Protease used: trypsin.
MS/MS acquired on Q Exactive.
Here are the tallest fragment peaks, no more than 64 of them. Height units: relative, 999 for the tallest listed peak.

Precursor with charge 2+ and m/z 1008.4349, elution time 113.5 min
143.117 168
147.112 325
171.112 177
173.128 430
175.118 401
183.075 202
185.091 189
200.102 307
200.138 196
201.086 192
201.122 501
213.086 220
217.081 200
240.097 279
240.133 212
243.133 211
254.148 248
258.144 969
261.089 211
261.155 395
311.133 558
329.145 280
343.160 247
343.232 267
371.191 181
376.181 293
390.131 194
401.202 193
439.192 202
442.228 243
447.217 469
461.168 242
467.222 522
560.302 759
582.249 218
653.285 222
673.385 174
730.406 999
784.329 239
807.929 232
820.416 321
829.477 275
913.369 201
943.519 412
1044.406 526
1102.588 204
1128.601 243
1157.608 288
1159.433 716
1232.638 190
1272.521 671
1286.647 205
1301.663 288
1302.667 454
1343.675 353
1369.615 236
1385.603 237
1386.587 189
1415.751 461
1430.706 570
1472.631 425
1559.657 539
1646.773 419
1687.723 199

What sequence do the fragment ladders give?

The 2+ precursor ion, m/z 1008.4349, has neutral mass 2014.855 Da.

Beginning at water plus a proton (19.018), read the y ions from the C-terminus:
y1 175.118: +156.100 = R
y3 467.222: +292.104 = possibly E + Y (order not shown)
y4 582.249: +115.027 = D
y5 653.285: +71.036 = A
y6 784.329: +131.044 = M
y7 913.369: +129.040 = E
y8 1044.406: +131.037 = M
y9 1159.433: +115.027 = D
y10 1272.521: +113.088 = L/I
y11 1385.603: +113.082 = L/I
y12 1472.631: +87.028 = S
y13 1559.657: +87.026 = S
y14 1687.723: +128.066 = Q
Step from the last y ion to MH+: 328.14 = a gap that this step does not resolve

b series, N-terminal residue first, counted from a proton (1.007):
b2 201.086: +200.079 = possibly A + E (order not shown)
b3 329.145: +128.059 = Q

Partial sequence: <200.079>QQSSLLDMEMAD<292.104>R. Leu and Ile weigh the same, so both are written L.

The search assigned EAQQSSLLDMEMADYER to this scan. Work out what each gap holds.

200.079 Da is EA, whose residues add up to 200.080.
292.104 Da is YE, whose residues add up to 292.106.
Total: 2014.861 Da calculated, 2014.855 Da from the precursor.

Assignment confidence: 99%
Marked peaks:
  175.118 y1
  467.222 y3
  582.249 y4
  653.285 y5
  784.329 y6
  913.369 y7
  1044.406 y8
  1159.433 y9
  1272.521 y10
  1385.603 y11
  1472.631 y12
  1559.657 y13
  1687.723 y14
  201.086 b2
  329.145 b3
  183.075 b2-H2O
  311.133 b3-H2O
  439.192 b4-H2O